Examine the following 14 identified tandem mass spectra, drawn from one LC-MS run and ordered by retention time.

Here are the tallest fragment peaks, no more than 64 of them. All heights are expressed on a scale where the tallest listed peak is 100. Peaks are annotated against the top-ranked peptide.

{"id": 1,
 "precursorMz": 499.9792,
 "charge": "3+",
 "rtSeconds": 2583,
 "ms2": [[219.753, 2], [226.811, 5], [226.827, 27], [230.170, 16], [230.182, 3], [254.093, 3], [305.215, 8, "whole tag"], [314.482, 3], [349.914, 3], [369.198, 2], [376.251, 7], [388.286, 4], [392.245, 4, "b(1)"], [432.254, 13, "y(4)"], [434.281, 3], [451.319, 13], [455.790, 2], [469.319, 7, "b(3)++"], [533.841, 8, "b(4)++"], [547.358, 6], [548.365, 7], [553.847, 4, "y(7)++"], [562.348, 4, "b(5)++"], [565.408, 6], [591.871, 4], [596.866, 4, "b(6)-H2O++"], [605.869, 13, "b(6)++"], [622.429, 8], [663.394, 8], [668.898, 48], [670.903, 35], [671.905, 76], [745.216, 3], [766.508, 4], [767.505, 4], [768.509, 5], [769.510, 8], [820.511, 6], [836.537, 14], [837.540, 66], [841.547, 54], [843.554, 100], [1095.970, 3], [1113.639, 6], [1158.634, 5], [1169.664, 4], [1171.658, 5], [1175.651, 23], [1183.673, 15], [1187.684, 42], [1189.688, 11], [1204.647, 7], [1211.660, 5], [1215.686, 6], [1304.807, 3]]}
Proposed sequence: [TMTpro]-SLK[TMTpro]EGSIR
Posterior probability: 0.90

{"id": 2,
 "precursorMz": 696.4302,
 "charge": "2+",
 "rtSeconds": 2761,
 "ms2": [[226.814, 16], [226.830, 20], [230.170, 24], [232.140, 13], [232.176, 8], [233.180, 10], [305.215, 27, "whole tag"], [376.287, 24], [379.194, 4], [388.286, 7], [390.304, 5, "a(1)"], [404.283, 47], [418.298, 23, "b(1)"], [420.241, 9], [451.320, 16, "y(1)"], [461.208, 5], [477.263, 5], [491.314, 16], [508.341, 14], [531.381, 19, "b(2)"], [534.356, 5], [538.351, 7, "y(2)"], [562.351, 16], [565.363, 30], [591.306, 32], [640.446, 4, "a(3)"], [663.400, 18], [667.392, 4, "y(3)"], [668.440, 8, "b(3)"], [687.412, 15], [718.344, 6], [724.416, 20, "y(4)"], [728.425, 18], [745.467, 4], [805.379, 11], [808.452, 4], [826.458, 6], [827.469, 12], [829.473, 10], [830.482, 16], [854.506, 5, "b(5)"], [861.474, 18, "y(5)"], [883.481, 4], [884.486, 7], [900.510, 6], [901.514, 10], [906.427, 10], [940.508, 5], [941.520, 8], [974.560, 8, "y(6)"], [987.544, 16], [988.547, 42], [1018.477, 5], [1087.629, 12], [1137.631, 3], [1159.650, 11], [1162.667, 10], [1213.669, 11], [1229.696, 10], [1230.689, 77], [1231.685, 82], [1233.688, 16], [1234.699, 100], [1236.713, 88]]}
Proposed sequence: [TMTpro]-LLHGESK[TMTpro]
Posterior probability: 0.90
Further peaks fit a co-eluting peptide: [TMTpro]-VSATYGGK[TMTpro] [z=2] - b(2) (491.314); y(2) (508.341); b(3) (562.351); y(3) (565.363); b(4) (663.400); y(4) (728.425); b(5) (826.458); y(5) (829.473); b(6) (883.481); y(6) (900.510); b(7) (940.508); y(7) (987.544)

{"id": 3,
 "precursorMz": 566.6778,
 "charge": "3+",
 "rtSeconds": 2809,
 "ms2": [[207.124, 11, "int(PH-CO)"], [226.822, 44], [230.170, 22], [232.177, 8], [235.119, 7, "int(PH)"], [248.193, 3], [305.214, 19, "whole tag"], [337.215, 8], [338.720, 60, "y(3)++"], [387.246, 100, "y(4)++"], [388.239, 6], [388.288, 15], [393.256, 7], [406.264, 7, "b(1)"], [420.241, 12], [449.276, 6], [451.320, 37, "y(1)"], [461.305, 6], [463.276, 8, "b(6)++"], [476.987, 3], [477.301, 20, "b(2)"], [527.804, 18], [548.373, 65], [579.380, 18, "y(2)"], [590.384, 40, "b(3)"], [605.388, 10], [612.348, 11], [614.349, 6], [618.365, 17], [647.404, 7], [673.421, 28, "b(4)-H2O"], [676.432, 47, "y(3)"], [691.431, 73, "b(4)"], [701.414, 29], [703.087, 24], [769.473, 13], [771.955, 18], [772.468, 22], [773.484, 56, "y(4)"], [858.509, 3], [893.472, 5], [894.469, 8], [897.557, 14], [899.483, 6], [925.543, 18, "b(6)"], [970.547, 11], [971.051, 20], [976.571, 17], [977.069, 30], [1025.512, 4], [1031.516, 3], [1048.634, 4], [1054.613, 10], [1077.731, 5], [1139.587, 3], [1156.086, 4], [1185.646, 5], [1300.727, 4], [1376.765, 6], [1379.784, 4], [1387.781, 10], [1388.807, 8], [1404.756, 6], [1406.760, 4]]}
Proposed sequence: [TMTpro]-TALTPHPPQK[TMTpro]
Posterior probability: 0.99

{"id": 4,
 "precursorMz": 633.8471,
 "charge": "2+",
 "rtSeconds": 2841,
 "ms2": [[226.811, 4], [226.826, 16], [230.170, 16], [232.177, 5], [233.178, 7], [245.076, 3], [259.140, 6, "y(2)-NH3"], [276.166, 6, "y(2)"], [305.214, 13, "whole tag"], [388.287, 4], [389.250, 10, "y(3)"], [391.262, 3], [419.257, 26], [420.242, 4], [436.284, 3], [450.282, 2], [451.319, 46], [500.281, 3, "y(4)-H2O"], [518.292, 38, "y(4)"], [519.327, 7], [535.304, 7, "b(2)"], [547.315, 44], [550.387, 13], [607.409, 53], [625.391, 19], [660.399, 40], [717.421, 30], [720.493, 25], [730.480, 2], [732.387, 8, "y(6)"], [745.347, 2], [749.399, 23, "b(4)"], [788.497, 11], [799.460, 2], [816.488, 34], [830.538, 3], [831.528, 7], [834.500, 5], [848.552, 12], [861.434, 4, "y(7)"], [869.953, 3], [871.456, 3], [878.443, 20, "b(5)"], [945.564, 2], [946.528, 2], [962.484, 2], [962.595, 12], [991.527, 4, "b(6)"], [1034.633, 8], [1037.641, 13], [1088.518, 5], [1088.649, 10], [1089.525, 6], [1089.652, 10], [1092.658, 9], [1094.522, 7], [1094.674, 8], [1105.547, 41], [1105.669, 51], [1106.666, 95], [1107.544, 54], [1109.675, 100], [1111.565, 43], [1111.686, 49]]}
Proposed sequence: [TMTpro]-TEVDELTR
Posterior probability: 0.90

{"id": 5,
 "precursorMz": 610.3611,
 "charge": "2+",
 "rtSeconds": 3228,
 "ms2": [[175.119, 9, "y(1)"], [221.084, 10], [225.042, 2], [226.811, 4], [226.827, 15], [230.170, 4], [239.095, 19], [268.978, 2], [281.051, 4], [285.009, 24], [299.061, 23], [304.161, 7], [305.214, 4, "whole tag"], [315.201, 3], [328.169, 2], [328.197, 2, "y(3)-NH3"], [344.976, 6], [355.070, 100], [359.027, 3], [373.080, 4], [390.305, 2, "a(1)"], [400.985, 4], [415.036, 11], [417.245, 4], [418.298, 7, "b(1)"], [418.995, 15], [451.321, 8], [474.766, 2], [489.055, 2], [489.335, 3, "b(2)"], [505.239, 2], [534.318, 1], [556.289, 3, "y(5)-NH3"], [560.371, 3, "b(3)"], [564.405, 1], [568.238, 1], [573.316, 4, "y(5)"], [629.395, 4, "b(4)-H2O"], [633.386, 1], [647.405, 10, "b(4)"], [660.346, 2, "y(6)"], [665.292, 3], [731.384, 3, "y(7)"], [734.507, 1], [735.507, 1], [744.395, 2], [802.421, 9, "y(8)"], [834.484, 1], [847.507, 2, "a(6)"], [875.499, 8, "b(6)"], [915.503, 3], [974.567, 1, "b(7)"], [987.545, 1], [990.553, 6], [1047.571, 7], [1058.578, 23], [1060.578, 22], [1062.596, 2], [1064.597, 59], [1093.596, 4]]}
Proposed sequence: [TMTpro]-LAASPMVAR
Posterior probability: 0.90

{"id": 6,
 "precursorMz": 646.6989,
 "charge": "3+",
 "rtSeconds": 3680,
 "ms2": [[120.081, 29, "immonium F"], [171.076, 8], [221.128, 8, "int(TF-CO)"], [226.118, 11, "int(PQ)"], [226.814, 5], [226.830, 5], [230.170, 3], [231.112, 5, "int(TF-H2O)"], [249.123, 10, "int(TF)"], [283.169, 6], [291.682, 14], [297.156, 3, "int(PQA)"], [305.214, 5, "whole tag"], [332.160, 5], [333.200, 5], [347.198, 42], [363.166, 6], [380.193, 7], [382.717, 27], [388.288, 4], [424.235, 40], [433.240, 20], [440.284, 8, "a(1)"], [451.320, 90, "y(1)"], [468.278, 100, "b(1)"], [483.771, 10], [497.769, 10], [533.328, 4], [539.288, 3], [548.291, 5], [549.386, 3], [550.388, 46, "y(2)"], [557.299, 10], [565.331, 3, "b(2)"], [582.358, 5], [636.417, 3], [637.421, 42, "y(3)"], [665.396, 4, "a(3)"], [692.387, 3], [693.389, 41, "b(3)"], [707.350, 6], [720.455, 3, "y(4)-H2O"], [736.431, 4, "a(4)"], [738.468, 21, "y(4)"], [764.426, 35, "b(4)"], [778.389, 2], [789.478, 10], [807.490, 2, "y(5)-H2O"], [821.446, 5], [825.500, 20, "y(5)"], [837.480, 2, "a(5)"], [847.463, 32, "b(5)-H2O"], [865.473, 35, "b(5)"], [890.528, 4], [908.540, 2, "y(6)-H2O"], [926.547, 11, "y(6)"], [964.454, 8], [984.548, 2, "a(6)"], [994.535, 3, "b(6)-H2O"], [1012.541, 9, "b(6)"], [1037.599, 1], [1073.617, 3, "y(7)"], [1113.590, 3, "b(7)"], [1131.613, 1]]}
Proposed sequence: [TMTpro]-YPQATFTSTSVK[TMTpro]
Posterior probability: 0.99

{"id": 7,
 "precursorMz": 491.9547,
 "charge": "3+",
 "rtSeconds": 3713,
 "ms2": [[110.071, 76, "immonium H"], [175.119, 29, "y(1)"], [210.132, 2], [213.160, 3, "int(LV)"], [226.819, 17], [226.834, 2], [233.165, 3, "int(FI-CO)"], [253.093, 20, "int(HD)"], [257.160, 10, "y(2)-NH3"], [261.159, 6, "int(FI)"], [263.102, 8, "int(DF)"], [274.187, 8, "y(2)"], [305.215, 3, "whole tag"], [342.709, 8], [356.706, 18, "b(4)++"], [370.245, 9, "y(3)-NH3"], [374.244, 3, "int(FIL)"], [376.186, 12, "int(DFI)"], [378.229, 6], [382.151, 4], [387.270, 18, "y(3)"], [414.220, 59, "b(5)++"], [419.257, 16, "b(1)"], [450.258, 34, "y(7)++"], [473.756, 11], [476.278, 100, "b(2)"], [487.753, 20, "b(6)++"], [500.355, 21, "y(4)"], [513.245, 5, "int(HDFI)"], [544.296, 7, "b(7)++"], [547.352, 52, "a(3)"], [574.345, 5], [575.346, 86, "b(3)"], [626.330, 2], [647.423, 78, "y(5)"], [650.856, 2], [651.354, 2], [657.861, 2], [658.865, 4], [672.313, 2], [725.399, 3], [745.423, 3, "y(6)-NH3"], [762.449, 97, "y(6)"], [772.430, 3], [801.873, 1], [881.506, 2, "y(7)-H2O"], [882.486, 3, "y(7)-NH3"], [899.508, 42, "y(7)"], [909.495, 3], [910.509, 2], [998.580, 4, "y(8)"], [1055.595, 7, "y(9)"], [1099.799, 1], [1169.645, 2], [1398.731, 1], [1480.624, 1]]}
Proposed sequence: [TMTpro]-NGVHDFILVR
Posterior probability: 0.99

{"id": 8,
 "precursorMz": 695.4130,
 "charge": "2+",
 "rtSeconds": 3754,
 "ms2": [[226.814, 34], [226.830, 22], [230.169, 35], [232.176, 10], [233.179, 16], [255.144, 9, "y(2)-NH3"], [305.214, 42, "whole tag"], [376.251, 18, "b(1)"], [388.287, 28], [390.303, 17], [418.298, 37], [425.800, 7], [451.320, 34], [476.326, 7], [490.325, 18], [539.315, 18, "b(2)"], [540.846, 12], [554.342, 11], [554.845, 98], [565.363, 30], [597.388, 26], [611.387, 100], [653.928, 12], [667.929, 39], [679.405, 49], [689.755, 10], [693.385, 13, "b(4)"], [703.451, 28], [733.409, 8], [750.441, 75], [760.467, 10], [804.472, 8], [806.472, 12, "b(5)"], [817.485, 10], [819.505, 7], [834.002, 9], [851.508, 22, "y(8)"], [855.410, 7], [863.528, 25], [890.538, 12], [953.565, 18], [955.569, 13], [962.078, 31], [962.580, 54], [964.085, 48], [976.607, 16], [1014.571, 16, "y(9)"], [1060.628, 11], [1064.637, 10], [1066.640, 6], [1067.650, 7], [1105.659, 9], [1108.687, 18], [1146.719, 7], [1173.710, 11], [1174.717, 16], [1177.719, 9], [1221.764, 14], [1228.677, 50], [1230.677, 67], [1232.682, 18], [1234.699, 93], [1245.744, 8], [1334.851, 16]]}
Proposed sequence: [TMTpro]-AYPGLVNVPR
Posterior probability: 0.90
Further peaks fit a co-eluting peptide: [TMTpro]-IK[TMTpro]EELIANNK[TMTpro] [z=3] - y(1) (451.320); y(2) (565.363); y(3) (679.405); y(4) (750.441); y(5) (863.528); y(6) (976.607); y(7) (1105.659); b(4) (1108.687); b(5) (1221.764); y(8) (1234.699); b(6) (1334.851)

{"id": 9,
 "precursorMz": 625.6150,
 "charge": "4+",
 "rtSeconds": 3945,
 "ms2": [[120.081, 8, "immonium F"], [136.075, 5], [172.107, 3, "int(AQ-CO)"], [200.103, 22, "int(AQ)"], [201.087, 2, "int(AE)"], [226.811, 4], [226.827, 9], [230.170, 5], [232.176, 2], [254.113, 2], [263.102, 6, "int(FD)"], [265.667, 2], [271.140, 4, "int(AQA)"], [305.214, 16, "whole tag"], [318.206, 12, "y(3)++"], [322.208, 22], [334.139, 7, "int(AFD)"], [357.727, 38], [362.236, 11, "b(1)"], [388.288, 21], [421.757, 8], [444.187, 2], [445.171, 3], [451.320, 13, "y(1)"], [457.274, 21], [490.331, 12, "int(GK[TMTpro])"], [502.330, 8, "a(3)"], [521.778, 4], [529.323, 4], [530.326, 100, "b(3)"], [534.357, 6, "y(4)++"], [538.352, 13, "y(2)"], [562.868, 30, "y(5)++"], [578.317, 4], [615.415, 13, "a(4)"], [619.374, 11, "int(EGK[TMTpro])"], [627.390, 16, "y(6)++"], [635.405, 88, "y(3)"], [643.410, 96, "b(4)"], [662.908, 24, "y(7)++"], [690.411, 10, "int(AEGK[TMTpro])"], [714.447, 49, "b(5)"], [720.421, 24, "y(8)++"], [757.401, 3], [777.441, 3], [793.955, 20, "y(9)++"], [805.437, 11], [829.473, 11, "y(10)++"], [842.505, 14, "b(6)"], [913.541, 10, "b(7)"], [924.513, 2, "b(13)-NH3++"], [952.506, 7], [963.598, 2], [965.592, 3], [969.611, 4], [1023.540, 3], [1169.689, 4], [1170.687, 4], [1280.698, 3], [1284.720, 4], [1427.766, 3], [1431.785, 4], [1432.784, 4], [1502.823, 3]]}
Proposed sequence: [TMTpro]-GPAIAQAFDAEGK[TMTpro]PSK[TMTpro]
Posterior probability: 0.99

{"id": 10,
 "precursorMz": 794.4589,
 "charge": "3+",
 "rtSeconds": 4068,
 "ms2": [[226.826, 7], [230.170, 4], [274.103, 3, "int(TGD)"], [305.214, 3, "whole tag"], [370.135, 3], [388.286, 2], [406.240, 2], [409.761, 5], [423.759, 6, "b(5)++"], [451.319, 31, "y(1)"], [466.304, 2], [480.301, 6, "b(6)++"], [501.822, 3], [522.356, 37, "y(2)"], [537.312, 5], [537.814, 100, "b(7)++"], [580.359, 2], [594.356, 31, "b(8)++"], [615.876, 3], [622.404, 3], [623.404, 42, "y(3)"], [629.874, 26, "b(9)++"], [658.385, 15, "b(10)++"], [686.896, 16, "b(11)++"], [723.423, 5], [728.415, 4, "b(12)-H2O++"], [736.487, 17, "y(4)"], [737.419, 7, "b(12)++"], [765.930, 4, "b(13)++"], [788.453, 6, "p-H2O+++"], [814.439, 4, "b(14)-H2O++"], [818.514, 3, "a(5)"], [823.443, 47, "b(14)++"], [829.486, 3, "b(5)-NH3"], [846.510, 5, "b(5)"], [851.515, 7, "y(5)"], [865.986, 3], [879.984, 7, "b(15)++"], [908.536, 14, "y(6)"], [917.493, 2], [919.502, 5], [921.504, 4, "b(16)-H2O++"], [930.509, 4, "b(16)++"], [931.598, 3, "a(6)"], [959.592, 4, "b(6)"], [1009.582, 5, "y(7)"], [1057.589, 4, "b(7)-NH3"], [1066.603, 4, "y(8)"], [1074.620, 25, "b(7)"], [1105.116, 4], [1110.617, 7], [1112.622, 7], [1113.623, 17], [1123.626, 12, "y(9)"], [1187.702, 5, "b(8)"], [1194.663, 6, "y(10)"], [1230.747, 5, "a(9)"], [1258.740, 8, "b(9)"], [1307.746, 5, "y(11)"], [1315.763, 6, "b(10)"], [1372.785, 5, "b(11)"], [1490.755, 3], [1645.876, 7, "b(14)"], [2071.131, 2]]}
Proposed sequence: [TMTpro]-RGQTVLDLAGGTGDLTAK[TMTpro]
Posterior probability: 0.99

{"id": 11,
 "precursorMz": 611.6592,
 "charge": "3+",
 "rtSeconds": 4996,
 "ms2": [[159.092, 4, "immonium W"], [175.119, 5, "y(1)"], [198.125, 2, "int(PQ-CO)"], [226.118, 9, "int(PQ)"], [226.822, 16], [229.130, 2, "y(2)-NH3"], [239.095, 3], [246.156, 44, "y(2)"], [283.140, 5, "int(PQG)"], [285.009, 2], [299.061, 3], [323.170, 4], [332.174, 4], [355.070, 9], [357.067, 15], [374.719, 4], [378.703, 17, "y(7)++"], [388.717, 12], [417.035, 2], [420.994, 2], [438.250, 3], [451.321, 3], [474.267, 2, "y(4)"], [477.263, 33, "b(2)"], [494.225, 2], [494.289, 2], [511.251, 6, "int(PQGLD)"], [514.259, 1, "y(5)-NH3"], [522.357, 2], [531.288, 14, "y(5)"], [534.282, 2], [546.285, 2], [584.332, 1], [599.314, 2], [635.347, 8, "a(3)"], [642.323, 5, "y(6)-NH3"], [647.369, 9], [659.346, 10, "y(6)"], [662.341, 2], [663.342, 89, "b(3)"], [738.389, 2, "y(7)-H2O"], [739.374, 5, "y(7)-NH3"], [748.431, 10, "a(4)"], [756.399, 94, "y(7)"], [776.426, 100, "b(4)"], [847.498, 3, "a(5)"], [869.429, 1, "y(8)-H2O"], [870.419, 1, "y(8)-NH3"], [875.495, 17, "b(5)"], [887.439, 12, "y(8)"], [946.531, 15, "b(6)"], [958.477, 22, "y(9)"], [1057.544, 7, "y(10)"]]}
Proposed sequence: [TMTpro]-GDWLVAMPQGLDAR
Posterior probability: 0.99

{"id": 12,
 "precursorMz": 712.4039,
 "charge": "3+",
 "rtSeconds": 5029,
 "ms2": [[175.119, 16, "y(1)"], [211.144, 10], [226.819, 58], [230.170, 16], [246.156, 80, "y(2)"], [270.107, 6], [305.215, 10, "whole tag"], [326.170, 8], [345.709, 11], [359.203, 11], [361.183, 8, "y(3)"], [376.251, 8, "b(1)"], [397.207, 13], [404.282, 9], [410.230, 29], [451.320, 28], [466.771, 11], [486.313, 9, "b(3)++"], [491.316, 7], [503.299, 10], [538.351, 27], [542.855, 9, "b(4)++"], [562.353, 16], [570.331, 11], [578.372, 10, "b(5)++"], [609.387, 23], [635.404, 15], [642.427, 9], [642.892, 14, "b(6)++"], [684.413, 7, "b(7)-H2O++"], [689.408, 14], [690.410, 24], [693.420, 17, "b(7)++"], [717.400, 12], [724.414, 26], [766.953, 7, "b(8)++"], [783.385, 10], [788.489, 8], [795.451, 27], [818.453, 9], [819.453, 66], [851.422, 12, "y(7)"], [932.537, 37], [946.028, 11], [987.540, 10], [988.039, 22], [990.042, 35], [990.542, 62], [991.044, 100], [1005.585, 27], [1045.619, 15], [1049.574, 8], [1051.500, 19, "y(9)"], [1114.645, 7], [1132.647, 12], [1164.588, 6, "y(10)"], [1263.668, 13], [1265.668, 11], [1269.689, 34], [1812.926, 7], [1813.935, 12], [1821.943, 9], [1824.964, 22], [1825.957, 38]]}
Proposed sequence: [TMTpro]-AK[TMTpro]YIAETFLEDAR
Posterior probability: 0.99
Further peaks fit a co-eluting peptide: [TMTpro]-VSAQELLSPLADASK[TMTpro] [z=3] - y(1) (451.320); b(2) (491.316); y(2) (538.351); b(3) (562.353); y(3) (609.387); b(4) (690.410); y(4) (724.414); y(5) (795.451); b(5) (819.453); b(6) (932.537); y(7) (1005.585); b(7) (1045.619); b(8) (1132.647)

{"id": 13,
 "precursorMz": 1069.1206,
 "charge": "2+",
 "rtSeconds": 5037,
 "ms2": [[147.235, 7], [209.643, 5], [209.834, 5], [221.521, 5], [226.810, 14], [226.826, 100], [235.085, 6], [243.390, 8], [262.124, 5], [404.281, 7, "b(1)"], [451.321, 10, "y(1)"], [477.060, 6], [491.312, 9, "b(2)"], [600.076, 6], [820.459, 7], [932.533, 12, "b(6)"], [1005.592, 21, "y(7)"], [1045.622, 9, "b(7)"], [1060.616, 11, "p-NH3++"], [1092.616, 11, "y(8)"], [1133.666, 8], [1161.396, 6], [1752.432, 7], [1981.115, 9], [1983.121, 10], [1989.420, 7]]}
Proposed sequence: [TMTpro]-VSAQELLSPLADASK[TMTpro]
Posterior probability: 0.90

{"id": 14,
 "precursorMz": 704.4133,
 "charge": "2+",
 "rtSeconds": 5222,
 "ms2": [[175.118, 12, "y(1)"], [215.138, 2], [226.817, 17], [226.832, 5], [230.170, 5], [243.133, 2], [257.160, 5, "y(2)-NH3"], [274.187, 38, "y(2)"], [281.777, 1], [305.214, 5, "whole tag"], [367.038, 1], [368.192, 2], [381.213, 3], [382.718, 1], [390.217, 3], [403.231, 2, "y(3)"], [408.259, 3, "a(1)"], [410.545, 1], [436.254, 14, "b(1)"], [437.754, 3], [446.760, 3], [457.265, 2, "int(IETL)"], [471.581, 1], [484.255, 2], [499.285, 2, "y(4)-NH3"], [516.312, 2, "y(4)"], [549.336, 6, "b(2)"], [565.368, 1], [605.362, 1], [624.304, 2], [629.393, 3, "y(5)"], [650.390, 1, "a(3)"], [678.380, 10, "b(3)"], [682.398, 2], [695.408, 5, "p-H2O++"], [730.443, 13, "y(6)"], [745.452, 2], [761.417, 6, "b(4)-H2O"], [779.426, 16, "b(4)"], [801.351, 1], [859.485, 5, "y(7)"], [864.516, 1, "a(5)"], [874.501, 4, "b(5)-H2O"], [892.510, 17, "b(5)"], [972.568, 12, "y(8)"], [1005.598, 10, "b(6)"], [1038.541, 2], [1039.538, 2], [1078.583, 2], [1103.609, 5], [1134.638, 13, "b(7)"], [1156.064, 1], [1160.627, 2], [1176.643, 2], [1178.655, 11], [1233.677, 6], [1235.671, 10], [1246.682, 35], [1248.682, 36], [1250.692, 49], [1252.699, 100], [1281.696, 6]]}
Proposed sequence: [TMTpro]-MIETLLEVR
Posterior probability: 0.99

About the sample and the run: Protein cleavage by trypsin. Instrument = Orbitrap Fusion Lumos.